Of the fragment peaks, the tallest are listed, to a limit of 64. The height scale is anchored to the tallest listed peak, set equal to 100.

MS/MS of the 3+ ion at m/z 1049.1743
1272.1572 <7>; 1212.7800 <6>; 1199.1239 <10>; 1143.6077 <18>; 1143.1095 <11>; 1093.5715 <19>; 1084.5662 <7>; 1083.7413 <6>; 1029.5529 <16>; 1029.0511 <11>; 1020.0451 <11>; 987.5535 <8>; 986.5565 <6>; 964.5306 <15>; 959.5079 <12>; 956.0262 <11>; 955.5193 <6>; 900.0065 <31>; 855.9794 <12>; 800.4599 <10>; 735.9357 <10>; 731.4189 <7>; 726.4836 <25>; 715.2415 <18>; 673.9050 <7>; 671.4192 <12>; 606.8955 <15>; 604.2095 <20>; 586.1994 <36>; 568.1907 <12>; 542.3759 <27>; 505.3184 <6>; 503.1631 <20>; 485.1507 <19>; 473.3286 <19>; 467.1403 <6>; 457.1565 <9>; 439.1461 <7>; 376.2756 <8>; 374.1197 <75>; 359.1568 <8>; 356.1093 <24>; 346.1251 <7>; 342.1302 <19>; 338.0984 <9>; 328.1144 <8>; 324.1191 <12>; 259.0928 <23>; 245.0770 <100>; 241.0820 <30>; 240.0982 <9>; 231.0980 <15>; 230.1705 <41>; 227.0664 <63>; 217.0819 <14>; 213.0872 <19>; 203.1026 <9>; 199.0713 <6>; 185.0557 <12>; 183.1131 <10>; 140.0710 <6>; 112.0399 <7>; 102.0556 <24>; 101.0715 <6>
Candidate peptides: {"[Acetyl]-SDEETEQVEEEAQEEEEK[TMT6plex]PRPK[TMT6plex]": "99%"}
Modifications: acetylation on the N-terminus, a TMT 6/10/11-plex tag on K18 and a TMT 6/10/11-plex tag on K22; Elemental formula: C125[13C]8H211N31[15N]2O54; Calculated mass: 3144.4988 Da; Mass error: +0.7 ppm; Share of listed intensity explained: 82%; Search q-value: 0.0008; Protein: Isoform B4e17 of Troponin T, fast skeletal muscle (Tnnt3, Q9QZ47-12); Protein's organism: Mus musculus
Marked peaks:
m/z 101.0715: immonium Q
m/z 102.0556: a1
m/z 203.1026: int ET-CO
m/z 213.0872: int ET-H2O
m/z 217.0819: a2
m/z 227.0664: b2-H2O
m/z 230.1705: tag ion
m/z 231.0980: int ET
m/z 241.0820: int EE-H2O
m/z 245.0770: b2
m/z 259.0928: int EE
m/z 346.1251: a3
m/z 356.1093: b3-H2O
m/z 359.1568: int TEQ
m/z 374.1197: b3
m/z 376.2756: y1
m/z 473.3286: y2
m/z 485.1507: b4-H2O
m/z 503.1631: b4
m/z 542.3759: y5 2+
m/z 586.1994: b5-H2O
m/z 604.2095: b5
m/z 606.8955: y6 2+
m/z 671.4192: y7 2+
m/z 715.2415: b6-H2O
m/z 726.4836: y4
m/z 735.9357: y8 2+
m/z 800.4599: y9 2+
m/z 855.9794: y10-NH3 2+
m/z 900.0065: y11 2+
m/z 955.5193: y12-H2O 2+
m/z 956.0262: y12-H2O 2+ 13C
m/z 964.5306: y12 2+
m/z 1020.0451: y13-H2O 2+
m/z 1029.0511: y13 2+
m/z 1029.5529: y13 2+ 13C
m/z 1083.7413: y5
m/z 1084.5662: y14-H2O 2+
m/z 1093.5715: y14 2+
m/z 1143.1095: y15 2+
m/z 1143.6077: y15 2+ 13C
m/z 1212.7800: y6

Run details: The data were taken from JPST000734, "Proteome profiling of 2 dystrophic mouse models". Sampled organism(s): Mus musculus. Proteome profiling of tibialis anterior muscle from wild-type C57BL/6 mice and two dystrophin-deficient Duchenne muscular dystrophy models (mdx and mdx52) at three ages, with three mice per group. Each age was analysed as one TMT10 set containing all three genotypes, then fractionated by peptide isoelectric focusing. Sample conditions: strain: C57BL/6 background; material: tibialis anterior muscle; health: mixed: healthy and Duchenne muscular dystrophy models; time: 80 weeks of age; multiplexed genotypes: wild type, mdx, mdx52 (3 mice each); fraction: IEF fraction 10. Digestion: trypsin. Data were collected with HCD fragmentation on Q Exactive.